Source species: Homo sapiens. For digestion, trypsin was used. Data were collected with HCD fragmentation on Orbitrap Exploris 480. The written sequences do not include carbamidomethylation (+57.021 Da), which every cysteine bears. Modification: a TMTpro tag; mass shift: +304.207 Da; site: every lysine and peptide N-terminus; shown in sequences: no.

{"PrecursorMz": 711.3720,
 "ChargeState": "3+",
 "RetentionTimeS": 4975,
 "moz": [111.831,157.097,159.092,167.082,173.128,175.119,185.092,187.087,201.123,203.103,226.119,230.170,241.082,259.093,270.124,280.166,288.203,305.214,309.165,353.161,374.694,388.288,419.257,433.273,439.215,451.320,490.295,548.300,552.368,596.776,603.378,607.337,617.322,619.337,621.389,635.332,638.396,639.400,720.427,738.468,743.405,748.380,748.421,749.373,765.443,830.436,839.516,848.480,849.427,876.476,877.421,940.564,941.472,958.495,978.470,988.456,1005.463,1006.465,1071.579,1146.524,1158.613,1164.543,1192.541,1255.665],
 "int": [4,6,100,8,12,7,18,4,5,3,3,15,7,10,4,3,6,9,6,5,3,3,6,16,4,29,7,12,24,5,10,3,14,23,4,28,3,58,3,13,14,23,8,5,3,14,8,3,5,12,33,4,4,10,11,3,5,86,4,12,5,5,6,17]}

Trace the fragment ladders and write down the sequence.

The precursor, m/z 711.3720 with charge state 3+, has neutral mass 2131.094 Da.

y series, reading in from the C-terminus, initial value water plus a proton (19.018):
y1 451.320: +432.302 = K(+304.21)
y2 552.368: +101.048 = T
y3 639.400: +87.032 = S
y4 738.468: +99.068 = V
y5 839.516: +101.048 = T
y6 940.564: +101.048 = T
MH+ - last y ion: 1191.54 = unidentified residues

The b ions, taken from the N-terminus, build up from a proton (1.007):
b1 433.273: +432.266 = Q with the terminal +304.21
b2 490.295: +57.022 = G
b3 619.337: +129.042 = E
b4 748.380: +129.043 = E
b5 877.421: +129.041 = E
b6 1006.465: +129.044 = E
b7 1192.541: +186.076 = W

The peptide assignment is QGEEEEWTTVSTK, for which the calculated mass is 2131.093 Da.

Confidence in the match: 0.99
Peak labels: {"immonium W": 159.092, "internal TV-CO": 173.128, "internal TT-H2O": 185.092, "internal TV": 201.123, "internal TT": 203.103, "internal EE-H2O": 241.082, "internal EE": 259.093, "intact tag": 305.214, "b1": 433.273, "y1": 451.320, "b2": 490.295, "y2": 552.368, "b3": 619.337, "y3-H2O": 621.389, "y3": 639.400, "y4": 738.468, "b4": 748.380, "y5": 839.516, "a5": 849.427, "b5": 877.421, "y6": 940.564, "a6": 978.470, "b6-H2O": 988.456, "b6": 1006.465, "a7": 1164.543, "b7": 1192.541}
Another precursor seems to contribute: NESLQPSLQSPQTELR [z=3] - y1 175.119, y2 288.203, b2 548.300, b3 635.332, y6 743.405, b4 748.421, y7 830.436, b5 876.476, y8 958.495, y9 1071.579, y10 1158.613, y11 1255.665